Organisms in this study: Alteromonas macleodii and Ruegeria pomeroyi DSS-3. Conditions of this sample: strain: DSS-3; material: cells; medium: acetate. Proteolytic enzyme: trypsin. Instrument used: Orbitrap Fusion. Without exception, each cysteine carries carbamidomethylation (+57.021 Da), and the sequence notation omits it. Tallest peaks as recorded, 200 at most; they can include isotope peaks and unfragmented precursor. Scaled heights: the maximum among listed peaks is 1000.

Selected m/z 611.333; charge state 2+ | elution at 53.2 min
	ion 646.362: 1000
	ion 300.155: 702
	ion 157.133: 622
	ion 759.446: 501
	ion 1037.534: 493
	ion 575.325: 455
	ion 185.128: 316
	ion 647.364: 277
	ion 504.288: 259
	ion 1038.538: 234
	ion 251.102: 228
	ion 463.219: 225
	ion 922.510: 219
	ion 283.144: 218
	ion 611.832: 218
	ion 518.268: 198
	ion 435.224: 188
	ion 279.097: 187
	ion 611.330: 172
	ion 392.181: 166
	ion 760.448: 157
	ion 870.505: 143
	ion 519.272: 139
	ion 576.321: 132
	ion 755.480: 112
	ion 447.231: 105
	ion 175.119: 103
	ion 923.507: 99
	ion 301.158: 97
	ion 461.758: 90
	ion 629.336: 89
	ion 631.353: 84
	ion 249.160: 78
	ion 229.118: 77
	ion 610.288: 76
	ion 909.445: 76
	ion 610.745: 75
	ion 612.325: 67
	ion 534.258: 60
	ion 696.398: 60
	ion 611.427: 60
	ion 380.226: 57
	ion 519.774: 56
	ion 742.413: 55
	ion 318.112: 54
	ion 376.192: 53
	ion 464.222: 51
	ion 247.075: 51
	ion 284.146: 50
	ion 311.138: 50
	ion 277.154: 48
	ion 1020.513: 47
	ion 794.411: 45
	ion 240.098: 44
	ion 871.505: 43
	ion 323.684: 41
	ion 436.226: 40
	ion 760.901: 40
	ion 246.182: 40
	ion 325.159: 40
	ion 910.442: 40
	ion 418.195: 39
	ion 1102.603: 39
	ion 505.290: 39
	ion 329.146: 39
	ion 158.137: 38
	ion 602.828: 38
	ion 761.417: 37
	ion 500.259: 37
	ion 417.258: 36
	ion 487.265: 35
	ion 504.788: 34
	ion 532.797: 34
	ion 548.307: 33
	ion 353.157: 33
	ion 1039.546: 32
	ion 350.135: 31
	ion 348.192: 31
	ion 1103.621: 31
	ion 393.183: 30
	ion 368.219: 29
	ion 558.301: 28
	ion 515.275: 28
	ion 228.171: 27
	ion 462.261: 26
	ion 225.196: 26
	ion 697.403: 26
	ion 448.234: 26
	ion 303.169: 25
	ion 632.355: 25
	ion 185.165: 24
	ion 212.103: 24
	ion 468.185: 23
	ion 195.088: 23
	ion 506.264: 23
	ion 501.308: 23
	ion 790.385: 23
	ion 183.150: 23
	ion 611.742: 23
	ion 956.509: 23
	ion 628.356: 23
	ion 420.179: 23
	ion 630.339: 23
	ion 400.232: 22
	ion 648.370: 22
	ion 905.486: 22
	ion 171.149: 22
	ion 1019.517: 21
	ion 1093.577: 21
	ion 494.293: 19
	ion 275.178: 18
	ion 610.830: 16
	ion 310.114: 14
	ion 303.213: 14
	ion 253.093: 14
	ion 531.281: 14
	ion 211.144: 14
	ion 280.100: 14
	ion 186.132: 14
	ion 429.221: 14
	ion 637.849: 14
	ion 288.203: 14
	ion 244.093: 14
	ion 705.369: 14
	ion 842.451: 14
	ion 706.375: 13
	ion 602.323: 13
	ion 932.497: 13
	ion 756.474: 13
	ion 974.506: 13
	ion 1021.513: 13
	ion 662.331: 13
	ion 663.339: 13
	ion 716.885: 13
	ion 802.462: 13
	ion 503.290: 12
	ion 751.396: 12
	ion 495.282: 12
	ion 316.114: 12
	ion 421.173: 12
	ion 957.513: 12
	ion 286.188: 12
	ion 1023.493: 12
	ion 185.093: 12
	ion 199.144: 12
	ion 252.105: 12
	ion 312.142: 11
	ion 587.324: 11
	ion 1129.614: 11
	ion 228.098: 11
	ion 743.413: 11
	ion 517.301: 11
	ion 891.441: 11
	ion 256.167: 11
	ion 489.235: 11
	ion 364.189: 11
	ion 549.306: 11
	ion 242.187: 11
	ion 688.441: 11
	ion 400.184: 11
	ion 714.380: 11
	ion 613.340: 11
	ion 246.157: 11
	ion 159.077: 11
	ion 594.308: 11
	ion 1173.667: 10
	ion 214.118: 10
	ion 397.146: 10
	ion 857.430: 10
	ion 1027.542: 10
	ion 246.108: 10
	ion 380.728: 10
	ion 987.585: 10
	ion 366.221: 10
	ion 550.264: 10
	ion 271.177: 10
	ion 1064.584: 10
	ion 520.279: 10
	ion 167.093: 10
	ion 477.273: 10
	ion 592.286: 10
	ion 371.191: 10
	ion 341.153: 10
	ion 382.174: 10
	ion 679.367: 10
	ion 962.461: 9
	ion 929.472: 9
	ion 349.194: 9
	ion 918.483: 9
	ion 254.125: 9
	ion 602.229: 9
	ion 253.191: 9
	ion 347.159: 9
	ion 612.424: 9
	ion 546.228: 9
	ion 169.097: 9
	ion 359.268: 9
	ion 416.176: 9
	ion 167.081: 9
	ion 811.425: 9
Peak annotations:
a2	157.133
a2 13C	158.137
b2	185.128
b2 13C	186.132
internal ID	229.118
internal YL-CO	249.160
internal DY-CO	251.102
internal DY-CO 13C	252.105
internal LAA	256.167
internal YL	277.154
internal DY	279.097
internal DY 13C	280.100
y2-NH3	286.188
b3	300.155
b3 13C	301.158
y2	303.213
y6^2	323.684
internal YLA	348.192
internal YLA 13C	349.194
y7^2	380.226
y7^2 13C	380.728
internal IDY	392.181
internal IDY 13C	393.183
y3-NH3	400.232
y3	417.258
internal ASNR	429.221
a4	435.224
a4 13C	436.226
y8^2	461.758
y8^2 13C	462.261
b4	463.219
b4 13C	464.222
y4-NH3	487.265
y4	504.288
y4 13C	505.290
y5	575.325
precursor-H2O^2	602.323
precursor^2	611.330
precursor^2 13C	611.832
y6-H2O	628.356
y6	646.362
y6 13C	647.364
y6 13C2	648.370
y7-NH3	742.413
y7-NH3 13C	743.413
y7	759.446
y7 13C	760.448
y8-NH3	905.486
y8	922.510
y8 13C	923.507
y9-H2O	1019.517
y9-NH3	1020.513
y9-NH3 13C	1021.513
y9	1037.534
y9 13C	1038.538
y9 13C2	1039.546
Ranked matches:
1) AIDYLAASNRK, probability 99%
Molecular formula: C53H88N16O17
Monoisotopic mass: 1220.6513 Da
Explained intensity: 65%
Cleavages seen: 8 of 10
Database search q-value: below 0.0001
Source protein: Glutamate synthase, small subunit (gltD, Q5LLZ4)
Measured neutral mass: 1220.651 Da
Probable second peptide in the scan: ASGHDGSPIILR/2 at m/z 611.83, with b2 159.077, y1 175.119, y2 288.203, b4 353.157, b5 468.185, y5 611.427, y7 755.480, y8 870.505, y10 1064.584